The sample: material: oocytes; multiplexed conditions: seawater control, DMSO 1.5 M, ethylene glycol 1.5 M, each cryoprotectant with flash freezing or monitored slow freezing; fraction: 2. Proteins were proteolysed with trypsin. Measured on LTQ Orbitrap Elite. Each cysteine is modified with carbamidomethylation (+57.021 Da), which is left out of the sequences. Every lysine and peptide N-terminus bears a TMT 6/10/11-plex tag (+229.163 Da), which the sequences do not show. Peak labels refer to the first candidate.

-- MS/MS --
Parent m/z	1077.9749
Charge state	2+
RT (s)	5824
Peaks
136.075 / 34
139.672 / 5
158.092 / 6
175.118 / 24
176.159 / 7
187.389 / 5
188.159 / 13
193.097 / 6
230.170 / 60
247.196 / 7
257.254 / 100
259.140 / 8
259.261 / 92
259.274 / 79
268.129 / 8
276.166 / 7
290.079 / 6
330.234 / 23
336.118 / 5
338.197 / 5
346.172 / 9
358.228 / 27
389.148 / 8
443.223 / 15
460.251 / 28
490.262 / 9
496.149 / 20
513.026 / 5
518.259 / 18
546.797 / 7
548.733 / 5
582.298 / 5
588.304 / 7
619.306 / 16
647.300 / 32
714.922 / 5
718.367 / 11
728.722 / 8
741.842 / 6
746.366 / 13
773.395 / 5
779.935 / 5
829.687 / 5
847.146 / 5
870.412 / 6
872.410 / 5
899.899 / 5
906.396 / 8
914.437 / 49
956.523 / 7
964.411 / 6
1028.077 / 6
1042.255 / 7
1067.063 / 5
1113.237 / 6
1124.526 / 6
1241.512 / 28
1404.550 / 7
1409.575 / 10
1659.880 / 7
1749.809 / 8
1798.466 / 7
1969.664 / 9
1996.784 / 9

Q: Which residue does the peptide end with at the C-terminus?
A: Arginine (R)

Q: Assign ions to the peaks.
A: 175.118 y1, 276.166 y2, 460.251 y4, 588.304 y5, 914.437 y7, 1409.575 y11, 358.228 b1, 518.259 b2, 647.300 b3, 746.366 b4, 906.396 b5, 1241.512 b8, 158.092 y1-NH3, 259.140 y2-NH3, 346.172 y3-NH3, 443.223 y4-NH3, 330.234 a1, 490.262 a2, 619.306 a3, 336.118 internal-GYD, 389.148 internal-CEV, 496.149 internal-CGYD, 136.075 immonium Y, 230.170 whole tag

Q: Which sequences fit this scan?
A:
1. QCEVCGYDYYQPSTR - 0.99

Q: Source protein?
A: Uncharacterized protein (MGAL_10B058600, A0A8B6F3H4), residues 1431 to 1445.